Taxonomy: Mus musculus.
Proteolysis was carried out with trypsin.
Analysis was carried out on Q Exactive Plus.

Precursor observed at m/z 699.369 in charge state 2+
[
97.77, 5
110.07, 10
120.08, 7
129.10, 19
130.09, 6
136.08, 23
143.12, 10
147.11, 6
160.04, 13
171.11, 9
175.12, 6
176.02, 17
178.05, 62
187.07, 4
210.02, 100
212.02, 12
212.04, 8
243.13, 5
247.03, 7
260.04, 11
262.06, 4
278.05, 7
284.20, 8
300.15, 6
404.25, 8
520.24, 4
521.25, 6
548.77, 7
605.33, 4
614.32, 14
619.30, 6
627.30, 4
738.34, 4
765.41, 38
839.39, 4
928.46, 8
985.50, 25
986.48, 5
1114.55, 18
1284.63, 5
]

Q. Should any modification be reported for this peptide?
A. Nope.

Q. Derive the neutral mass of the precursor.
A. 1396.723 Da, obtained as 2 × (m/z − 1.00728).

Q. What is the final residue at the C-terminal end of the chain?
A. K = lysine.

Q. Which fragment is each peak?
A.
m/z 147.11: y1
m/z 404.25: y3
m/z 765.41: y6
m/z 928.46: y7
m/z 985.50: y8
m/z 1114.55: y9
m/z 614.32: y10^2
m/z 1284.63: y11
m/z 171.11: b2
m/z 284.20: b3
m/z 129.10: y1-18
m/z 130.09: y1-17
m/z 548.77: y9-18^2
m/z 143.12: a2
m/z 300.15: GIE internal
m/z 136.08: immonium Y

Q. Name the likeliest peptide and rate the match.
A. LGIEGYPTYKEK
Confidence: high

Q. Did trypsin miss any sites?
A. The chain stayed uncut after K10, which makes 1.